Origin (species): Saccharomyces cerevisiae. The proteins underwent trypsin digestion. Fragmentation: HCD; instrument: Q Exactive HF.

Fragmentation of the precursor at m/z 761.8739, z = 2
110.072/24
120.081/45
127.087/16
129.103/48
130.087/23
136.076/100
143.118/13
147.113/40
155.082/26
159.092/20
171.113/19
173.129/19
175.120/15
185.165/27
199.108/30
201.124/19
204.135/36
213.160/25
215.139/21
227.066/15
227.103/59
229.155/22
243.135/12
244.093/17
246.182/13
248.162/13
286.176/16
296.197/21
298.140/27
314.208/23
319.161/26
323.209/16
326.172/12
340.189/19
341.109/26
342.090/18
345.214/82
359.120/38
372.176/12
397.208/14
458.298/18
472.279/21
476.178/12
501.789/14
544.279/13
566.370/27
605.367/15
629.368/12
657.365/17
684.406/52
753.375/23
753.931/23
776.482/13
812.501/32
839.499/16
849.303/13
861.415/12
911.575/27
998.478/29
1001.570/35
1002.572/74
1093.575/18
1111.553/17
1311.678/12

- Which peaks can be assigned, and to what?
  120.081 imm F, 129.103 y1-H2O, 130.087 y1-NH3, 136.076 imm Y, 147.113 y1, 227.066 b2-NH3, 244.093 b2, 248.162 y2, 298.140 int(PEA), 341.109 b3-H2O, 342.090 b3-NH3, 345.214 y3, 359.120 b3, 397.208 int(PEAV), 458.298 y4, 544.279 int(PEAVF), 605.367 y5, 657.365 int(PEAVFL), 1001.570 y9

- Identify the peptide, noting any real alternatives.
  QDDYPEAVFLPTK
Est. probability: 99%

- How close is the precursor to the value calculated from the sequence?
  By calculation the m/z is 761.8748, which means an error of -1.2 ppm.

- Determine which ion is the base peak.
  The peak at m/z 136.076 comes from imm Y, that is, the immonium ion of tyrosine.

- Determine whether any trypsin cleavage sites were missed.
  None.